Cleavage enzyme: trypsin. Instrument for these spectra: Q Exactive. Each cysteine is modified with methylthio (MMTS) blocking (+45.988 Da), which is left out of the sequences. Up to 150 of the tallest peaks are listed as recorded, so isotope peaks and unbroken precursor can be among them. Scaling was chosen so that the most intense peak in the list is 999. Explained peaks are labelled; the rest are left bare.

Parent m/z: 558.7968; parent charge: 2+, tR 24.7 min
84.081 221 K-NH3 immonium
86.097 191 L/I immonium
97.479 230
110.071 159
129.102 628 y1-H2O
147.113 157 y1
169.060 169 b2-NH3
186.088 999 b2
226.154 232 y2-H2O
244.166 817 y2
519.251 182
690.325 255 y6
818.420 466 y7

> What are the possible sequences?
GQIKEESTPK, 99%

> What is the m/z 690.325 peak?
The m/z 690.325 peak is y6, meaning the last 6 residues (EESTPK), charge 1+.

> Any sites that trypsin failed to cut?
1 altogether: after K4.

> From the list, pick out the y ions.
y1, y2, y6 and y7.

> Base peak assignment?
The peak at m/z 186.088 belongs to b2, i.e. the first 2 residues (GQ), charge 1+.